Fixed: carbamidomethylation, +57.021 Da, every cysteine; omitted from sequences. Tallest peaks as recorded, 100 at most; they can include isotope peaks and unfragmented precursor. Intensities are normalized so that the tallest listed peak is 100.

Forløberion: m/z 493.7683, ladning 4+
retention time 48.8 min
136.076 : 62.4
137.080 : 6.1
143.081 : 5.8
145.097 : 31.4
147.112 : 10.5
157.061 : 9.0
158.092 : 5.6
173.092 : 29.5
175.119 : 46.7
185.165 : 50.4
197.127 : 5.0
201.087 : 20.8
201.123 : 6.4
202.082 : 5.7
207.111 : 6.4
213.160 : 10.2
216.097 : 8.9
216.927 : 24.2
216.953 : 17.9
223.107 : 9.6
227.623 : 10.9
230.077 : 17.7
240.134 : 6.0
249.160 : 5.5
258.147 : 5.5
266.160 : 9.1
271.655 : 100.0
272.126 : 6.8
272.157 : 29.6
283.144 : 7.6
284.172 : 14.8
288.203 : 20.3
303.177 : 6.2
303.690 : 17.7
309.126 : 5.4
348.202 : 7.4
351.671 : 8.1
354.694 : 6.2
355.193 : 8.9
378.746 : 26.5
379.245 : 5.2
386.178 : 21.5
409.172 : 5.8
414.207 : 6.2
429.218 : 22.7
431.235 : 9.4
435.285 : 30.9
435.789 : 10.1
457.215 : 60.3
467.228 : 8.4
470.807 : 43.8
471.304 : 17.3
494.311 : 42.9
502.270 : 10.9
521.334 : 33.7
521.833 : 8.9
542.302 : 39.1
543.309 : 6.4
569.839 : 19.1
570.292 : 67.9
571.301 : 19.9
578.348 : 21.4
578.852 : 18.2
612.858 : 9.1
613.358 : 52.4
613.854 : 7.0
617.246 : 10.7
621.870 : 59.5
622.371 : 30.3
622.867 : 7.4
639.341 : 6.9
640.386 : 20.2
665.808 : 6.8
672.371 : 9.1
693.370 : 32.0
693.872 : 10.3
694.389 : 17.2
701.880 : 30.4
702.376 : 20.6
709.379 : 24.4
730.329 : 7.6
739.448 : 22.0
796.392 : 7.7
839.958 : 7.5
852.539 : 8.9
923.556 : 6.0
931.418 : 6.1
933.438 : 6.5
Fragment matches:
175.119	y1 +R
378.746	y6++
435.285	y7++ +L
470.807	y8++ +A
521.334	y9++ +T
578.348	y10++ +N
621.870	y11++ +S
701.880	y12++ +C
386.178	b4
457.215	b5 +A
570.292	b6 +I
730.329	b7 +C
931.418	b9 +SN
158.092	y1-NH3
640.386	y5-NH3
739.448	y6-NH3
852.539	y7-NH3
569.839	y10-NH3++
612.858	y11-H2O++
613.358	y11-NH3++
693.370	y12-NH3++
429.218	a5
542.302	a6
145.097	int. TA-CO
173.092	int. TA
185.165	int. LV-CO
202.082	int. SN
213.160	int. LV
216.097	int. NT
379.245	y6++ 13C
435.789	y7++ 13C
521.833	y9++ 13C
543.309	a6 13C
571.301	b6 13C
578.852	y10++ 13C
613.854	y11-NH3++ 13C
622.371	y11++ 13C
622.867	y11++ 13C2
693.872	y12-NH3++ 13C
702.376	y12++ 13C
Ranking:
1) GGRDAICSNTALVNVIRR (confident)
Mods: only the fixed ones | Chemical formula: C80H142N30O26S | Calculated mass: 1971.0432 Da | Explained intensity: 59% | Bond coverage: 10 of 17 | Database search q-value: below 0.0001 | From protein: Gamma-glutamyl phosphate reductase (proA, Q8DVM9) | Residues: 146-163 | Organism: Streptococcus mutans | Order taken from the database: G1-D4, V13-R17

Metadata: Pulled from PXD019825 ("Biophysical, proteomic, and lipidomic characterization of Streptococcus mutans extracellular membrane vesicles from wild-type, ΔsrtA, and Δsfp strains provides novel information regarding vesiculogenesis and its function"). Species sampled: Streptococcus mutans serotype C. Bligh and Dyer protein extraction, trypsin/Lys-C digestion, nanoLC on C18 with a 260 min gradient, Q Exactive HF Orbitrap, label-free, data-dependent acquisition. Recorded for this sample: material: cytoplasmic membrane; medium: Terleckyj defined medium; genotype: wild type. Protease: trypsin. The measurements were made on Q Exactive HF.